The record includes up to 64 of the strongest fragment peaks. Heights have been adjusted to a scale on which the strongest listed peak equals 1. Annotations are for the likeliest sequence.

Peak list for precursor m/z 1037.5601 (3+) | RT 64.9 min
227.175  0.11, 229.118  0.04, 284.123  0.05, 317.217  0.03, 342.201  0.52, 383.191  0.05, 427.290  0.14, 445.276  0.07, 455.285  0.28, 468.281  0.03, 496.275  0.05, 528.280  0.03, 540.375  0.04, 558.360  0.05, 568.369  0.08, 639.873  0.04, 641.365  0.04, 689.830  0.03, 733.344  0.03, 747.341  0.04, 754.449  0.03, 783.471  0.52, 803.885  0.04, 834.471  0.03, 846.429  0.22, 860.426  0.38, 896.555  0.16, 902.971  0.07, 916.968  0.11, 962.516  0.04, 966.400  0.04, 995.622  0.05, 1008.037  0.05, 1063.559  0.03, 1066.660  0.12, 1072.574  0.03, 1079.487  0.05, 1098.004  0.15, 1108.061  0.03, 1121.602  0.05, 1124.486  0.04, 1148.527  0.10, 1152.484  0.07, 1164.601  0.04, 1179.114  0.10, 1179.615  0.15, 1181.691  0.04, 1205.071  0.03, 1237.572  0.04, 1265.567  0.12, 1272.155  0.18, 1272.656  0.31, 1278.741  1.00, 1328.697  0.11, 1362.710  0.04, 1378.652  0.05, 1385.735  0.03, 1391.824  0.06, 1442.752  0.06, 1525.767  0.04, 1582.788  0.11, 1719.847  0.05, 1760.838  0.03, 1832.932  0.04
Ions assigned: y3 317.217 | y5 445.276 | y6 558.360 | y8 783.471 | y9 896.555 | y10 995.622 | y11 1066.660 | y12 1181.691 | y13 1278.741 | y13++ 639.873 | y14 1391.824 | y19++ 1008.037 | y21++ 1121.602 | y22++ 1179.114 | y23++ 1272.155 | y24++ 1328.697 | y26++ 1442.752 | b2 227.175 | b3 342.201 | b4 455.285 | b5 568.369 | b6 754.449 | b11 1362.710 | b12 1525.767 | b13 1582.788 | b14 1719.847 | b14++ 860.426 | b15 1832.932 | b15++ 916.968 | b19++ 1108.061 | b20++ 1164.601 | y20-NH3++ 1063.559 | a4 427.290 | a5 540.375 | internal ID 229.118 | internal PDA 284.123 | internal PDAV 383.191 | internal PDAVL 496.275 | internal DILW 528.280 | y22++ 13C 1179.615 | y23++ 13C 1272.656
Candidate peptides:
#1 LIDILWDVQHEYGHIPDAVLPQLGAGLK [high, 99%]
Mods: none; Elemental formula: C145H224N36O40; Monoisotopic mass: 3109.6601 Da; Mass error: -0.5 ppm; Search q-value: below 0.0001; Source protein: NAD-reducing hydrogenase HoxS subunit alpha (hoxF, P22317); Protein positions: 19-46; Neutral mass: 3109.658 Da; Order not fixed by the main ion series: V8-Q9, H10-E11, P21-Q22, G24-A25, G26-K28

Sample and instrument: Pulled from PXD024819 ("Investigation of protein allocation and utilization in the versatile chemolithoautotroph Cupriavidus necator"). Sample from Cupriavidus necator H16. Proteolytic enzyme: trypsin. The measurements used Q Exactive HF as the mass spectrometer and HCD for fragmentation.